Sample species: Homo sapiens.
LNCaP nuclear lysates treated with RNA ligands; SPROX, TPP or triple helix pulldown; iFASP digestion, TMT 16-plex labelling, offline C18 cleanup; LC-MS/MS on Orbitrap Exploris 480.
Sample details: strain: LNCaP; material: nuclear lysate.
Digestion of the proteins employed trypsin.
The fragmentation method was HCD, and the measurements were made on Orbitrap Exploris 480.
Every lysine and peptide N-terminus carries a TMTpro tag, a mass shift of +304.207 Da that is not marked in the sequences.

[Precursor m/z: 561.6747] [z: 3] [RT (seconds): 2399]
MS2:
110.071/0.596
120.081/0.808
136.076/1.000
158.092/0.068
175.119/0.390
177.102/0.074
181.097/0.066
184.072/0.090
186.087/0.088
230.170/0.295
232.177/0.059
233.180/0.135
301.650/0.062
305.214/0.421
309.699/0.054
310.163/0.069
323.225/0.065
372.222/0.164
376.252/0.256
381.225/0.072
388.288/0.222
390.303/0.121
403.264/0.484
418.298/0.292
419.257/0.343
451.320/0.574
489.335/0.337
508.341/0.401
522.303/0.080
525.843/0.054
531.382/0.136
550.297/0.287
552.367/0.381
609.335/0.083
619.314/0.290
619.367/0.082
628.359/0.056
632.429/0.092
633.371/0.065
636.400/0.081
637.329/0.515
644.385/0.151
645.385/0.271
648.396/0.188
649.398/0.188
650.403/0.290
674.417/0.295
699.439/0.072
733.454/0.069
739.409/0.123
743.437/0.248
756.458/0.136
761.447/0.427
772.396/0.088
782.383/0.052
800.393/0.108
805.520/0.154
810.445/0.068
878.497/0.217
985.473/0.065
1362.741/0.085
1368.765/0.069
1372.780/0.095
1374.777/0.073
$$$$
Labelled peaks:
* 175.119 = y1 +R
* 805.520 = y4 +PTK
* 403.264 = y4 2+
* 418.298 = b1 +L
* 531.382 = b2 +L
* 632.429 = b3 +T
* 878.497 = b5 +MD
* 158.092 = y1-NH3
* 390.303 = a1
* 305.214 = whole tag
Putative peptide: LLTMDPTKR (99%)
PTMs: only the fixed ones
Theoretical neutral mass: 1682.0046 Da
Share of listed intensity explained: 18%
Protein's organism: Homo sapiens